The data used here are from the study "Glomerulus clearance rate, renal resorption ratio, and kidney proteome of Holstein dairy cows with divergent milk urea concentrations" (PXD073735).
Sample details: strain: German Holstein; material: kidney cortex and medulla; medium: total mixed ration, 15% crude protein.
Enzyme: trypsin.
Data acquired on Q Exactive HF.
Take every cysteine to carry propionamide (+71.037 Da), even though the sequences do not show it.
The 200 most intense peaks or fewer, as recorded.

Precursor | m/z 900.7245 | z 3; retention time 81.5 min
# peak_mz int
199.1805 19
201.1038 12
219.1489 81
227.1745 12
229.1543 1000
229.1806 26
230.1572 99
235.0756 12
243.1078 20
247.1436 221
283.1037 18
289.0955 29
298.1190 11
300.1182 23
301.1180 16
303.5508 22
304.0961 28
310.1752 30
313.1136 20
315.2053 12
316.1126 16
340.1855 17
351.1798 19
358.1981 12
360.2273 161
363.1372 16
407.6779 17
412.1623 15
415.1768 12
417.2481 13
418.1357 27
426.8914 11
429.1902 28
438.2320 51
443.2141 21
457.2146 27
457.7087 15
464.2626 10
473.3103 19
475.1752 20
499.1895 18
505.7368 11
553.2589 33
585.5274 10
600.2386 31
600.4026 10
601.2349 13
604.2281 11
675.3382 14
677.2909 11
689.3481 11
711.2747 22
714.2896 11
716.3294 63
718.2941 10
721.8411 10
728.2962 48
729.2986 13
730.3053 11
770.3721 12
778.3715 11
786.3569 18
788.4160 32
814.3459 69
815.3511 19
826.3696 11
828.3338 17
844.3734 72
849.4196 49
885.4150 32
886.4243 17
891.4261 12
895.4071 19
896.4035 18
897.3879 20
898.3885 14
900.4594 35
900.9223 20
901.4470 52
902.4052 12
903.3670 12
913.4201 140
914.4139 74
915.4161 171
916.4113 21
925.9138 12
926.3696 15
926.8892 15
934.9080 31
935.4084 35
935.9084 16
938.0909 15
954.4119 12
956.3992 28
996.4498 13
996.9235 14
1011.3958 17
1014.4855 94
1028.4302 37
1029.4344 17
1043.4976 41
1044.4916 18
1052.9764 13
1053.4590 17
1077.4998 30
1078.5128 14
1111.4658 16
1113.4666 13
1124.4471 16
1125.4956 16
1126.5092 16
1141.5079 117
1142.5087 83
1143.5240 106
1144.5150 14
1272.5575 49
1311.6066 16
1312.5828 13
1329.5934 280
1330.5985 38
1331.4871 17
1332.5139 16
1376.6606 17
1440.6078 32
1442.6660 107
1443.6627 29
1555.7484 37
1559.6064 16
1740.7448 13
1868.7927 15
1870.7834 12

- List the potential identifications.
  #1 M(ox)SQSLNHVPMPSDWNQWNCEPL, probability 99%

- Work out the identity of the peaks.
  y2 at 229.15 | y3 at 358.20 | b2 at 235.08 | b3 at 363.14 | b6 at 677.29 | b7 at 814.35 | b7²⁺ at 407.68 | b8 at 913.42 | b8²⁺ at 457.21 | b9²⁺ at 505.74 | b10 at 1141.51 | b13 at 1440.61 | b15 at 1740.74 | b16 at 1868.79 | b16²⁺ at 934.91 | y3-H2O at 340.19 | b8-CH4SO at 849.42 | b8-H2O at 895.41 | b16-H2O²⁺ at 925.91 | a7 at 786.36 | internal-PSD at 300.12 | internal-NHV at 351.18 | internal-NCE at 418.14 | internal-WNQ at 429.19 | internal-LNHV at 464.26 | internal-WNC at 475.18 | internal-PSDWN at 600.24 | internal-PMPSDW at 714.29 | internal-PSDWNQ at 728.30 | y2 13C at 230.16 | internal-PSDWNQ 13C at 729.30 | internal-PSDWNQ 13C2 at 730.31 | b7 13C at 815.35 | b8-H2O 13C at 896.40 | b16²⁺ 13C at 935.41 | b16²⁺ 13C2 at 935.91 | b10 13C at 1142.51

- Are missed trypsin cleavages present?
  The peptide contains none.

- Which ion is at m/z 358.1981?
  m/z: 358.1981 | Ion: y3 | Description: the last 3 residues (EPL), charge 1+

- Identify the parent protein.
  Glycine N-acyltransferase (GLYAT, Q2KIR7), residues 274 to 295.

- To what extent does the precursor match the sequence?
  theoretical_mz=900.7262; error=-1.9 ppm.